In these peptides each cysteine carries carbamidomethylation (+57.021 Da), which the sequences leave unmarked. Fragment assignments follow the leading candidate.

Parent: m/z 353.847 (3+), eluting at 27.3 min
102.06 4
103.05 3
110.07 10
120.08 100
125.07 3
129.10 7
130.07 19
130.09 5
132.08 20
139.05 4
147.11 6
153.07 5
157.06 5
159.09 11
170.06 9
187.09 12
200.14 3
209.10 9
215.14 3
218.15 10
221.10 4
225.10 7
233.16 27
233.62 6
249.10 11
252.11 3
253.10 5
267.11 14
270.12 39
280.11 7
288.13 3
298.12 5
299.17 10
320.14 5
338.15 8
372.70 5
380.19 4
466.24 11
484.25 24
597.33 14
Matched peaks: y1 147.11; y2 218.15; y4 484.25; y5 597.33; y5 2+ 299.17; y6 2+ 372.70; y1-H2O 129.10; y1-NH3 130.09; y2-H2O 200.14; y4-H2O 466.24; y4-H2O 2+ 233.62; b2-H2O 298.12; a1 102.06; a2 288.13; HA internal 209.10; EH-H2O internal 249.10; EH internal 267.11; EHA-H2O internal 320.14; EHA internal 338.15; IEH internal 380.19; H immonium 110.07; F immonium 120.08; W immonium 159.09
Peptide: EWFIEHAK - 99%
Modifications: none
Calculated mass: 1058.5185 Da
Bonds covered: 5 of 7
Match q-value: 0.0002
Protein match: Glucose-6-phosphate isomerase (LOC106587569, A0A1S3PV75)
Protein positions: 226-233
Precursor neutral mass: 1058.519 Da
Order not shown by the fragments: E1-W2, E5-H6

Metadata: The sample was sourced from Salmo salar. Naive Atlantic salmon were challenged with the amoeba Paramoeba perurans, the cause of amoebic gill disease, and gill and serum were sampled from unchallenged controls and at 2, 3, 4, 7, 9, 11 and 14 days post-inoculation (four fish per timepoint). Label-free proteomics compared each timepoint with naive controls to characterise the early host immune response. This deposit holds serum runs only. Proteins were digested with trypsin. Fragmentation by HCD; spectra measured on Q Exactive.